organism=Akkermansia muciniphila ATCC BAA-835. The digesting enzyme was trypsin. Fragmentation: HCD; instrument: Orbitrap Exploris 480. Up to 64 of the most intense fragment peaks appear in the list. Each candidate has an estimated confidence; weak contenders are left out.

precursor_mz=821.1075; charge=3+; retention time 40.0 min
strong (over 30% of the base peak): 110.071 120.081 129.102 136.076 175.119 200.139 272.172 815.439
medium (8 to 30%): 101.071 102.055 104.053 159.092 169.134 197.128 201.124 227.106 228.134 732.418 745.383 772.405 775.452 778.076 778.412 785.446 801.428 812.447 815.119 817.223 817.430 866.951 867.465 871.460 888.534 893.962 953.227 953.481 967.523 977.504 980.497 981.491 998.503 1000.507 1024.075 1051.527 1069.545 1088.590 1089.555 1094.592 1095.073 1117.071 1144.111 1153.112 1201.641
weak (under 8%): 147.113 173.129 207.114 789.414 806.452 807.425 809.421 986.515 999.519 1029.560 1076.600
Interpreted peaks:
175.119,y1 +R
732.418,y11++
967.523,y15++
1024.075,y16++ +L
1088.590,y17++ +E
1153.112,y18++ +E
772.405,b6
998.503,b8 +PE
1069.545,b9 +A
1144.111,b18++
785.446,y6-NH3
1076.600,y8-NH3
980.497,b8-H2O
1051.527,b9-H2O
1000.507,b16-H2O++
815.119,parent-H2O+++
815.439,parent-NH3+++
102.055,E immonium
104.053,M immonium
136.076,Y immonium
159.092,W immonium
Likeliest peptide: REELIMPEAWLYKMNLIRR
Chance of being right: 90%
Modified residues: none; Elemental formula: C111H181N31O28S2; Bond coverage: 8 of 18; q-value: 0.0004; Protein: Transcription termination factor Rho (rho, B2UQ10); Order taken from the database: I5-M6, P7-E8, W10-R18